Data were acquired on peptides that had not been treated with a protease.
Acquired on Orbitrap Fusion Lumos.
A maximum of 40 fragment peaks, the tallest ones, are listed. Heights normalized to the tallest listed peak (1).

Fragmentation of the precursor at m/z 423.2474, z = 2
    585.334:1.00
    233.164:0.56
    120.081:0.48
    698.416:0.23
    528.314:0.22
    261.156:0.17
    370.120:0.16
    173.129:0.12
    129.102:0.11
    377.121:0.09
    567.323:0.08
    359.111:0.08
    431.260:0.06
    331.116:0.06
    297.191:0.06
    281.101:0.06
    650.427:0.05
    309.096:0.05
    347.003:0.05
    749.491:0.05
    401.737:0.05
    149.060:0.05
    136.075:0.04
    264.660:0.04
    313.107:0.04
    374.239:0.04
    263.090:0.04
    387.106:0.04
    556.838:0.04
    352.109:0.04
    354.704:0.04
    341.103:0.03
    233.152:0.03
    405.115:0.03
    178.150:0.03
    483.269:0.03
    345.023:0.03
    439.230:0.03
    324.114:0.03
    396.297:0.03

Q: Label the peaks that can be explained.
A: 374.239 y4; 431.260 y5; 528.314 y6; 264.660 y6++; 698.416 y8; 261.156 b2; 585.334 b6; 129.102 y1-H2O; 567.323 b6-H2O; 233.164 a2; 120.081 imm F

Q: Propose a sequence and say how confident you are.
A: FLGPGLGGK
How sure: 0.99

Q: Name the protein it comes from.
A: Transcription factor E2-alpha (TCF3, P15923), residues 93 to 101.